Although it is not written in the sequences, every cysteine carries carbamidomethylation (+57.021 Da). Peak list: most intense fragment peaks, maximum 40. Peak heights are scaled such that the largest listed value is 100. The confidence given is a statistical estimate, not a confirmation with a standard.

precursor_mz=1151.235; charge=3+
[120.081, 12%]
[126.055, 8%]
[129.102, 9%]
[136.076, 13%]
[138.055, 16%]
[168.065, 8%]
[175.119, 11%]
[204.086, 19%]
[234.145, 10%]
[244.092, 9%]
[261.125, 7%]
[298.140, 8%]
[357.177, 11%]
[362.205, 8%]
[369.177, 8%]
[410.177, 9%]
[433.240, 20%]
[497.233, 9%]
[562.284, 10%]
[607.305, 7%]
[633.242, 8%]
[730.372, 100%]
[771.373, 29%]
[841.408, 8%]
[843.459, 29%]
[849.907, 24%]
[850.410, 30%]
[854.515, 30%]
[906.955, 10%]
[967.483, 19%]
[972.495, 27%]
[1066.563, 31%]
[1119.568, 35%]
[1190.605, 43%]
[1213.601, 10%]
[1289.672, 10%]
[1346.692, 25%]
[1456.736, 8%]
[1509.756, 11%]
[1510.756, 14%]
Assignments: {"imm F": 120.081, "y1-H2O+": 129.102, "imm Y": 136.076, "y2+": 234.145, "int. EN": 244.092, "int. M[Oxidation]L": 261.125, "int. PAE": 298.140, "y7-NH3++": 357.177, "y3+": 362.205, "int. PAEA": 369.177, "y4+": 433.240, "int. PAEAQ": 497.233, "y5+": 562.284, "b11++": 607.305, "y7+": 730.372, "b7+": 771.373, "y8+": 843.459, "b15++": 849.907, "b8-H2O+": 850.410, "y9+": 972.495, "b10+": 1066.563, "y10+": 1119.568, "y11+": 1190.605, "b11+": 1213.601, "y12+": 1289.672, "y13+": 1346.692, "y14+": 1509.756, "y14+ M+1": 1510.756}
Top candidate: SAIRDNNPVVM[Oxidation]LENELMYGVAFELPAEAQSK
How sure: 0.99
Modified residues: oxidation on M11 | Chemical formula: C150H239N39O50S2 | Bond coverage: 16 of 30 | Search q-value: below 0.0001 | Source protein: Pyruvate dehydrogenase E1 component subunit beta, mitochondrial (Pdhb, Q9D051)

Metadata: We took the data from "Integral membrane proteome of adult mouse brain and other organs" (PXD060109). Sample from Mus musculus. Conditions of this sample: genotype: wild type; material: forebrain; extract: integral membrane fraction (carbonate-extracted); time: adult. Digestion of the proteins employed trypsin.